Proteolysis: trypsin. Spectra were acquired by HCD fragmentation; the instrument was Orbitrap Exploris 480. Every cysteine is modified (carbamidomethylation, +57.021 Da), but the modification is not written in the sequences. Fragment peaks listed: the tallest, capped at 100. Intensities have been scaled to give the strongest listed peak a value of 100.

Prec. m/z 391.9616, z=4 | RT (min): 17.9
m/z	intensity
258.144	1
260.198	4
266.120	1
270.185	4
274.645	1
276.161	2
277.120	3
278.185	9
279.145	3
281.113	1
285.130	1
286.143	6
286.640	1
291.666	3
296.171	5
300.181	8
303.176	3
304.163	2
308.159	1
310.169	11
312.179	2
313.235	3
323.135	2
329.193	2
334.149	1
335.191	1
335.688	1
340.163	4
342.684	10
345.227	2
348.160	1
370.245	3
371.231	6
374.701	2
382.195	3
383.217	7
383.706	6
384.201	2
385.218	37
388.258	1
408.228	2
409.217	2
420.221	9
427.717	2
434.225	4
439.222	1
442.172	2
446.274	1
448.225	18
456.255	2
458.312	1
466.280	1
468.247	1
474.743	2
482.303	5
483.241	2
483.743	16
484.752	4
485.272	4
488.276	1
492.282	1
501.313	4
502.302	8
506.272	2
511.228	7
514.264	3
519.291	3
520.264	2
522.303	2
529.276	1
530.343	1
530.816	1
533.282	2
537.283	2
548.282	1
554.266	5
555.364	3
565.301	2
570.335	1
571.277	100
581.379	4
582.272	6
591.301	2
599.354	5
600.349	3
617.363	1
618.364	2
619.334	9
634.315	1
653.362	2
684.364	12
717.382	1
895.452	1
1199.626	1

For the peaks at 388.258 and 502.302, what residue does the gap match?
The spacing of 114.044 matches asparagine (N), whose residue mass is 114.043.

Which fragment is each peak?
260.20 is y2 | 291.67 is y5-NH3++ | 300.18 is y5++ | 310.17 is b5++ | 340.16 is internal-PNQ | 370.25 is y3-H2O | 371.23 is y3-NH3 | 374.70 is b6-H2O++ | 383.71 is b6++ | 385.22 is b3 | 388.26 is y3 | 439.22 is b7-H2O++ | 448.23 is b7++ | 474.74 is b8-H2O++ | 483.74 is b8++ | 485.27 is y4-NH3 | 502.30 is y4 | 533.28 is y9-H2O++ | 582.27 is internal-PHFEA | 599.35 is y5 | 619.33 is b5 | 653.36 is y6-NH3 | 895.45 is b7

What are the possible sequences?
RLDPHFEAPNQIK (confidence 99%)

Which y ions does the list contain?
y2, y3, y4 and y5.

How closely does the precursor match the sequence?
The calculated m/z equals 391.9612; accordingly, the error equals +1.0 ppm.

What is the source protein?
Glutamine synthetase (glnA, Q1DDV0), residues 335 to 347.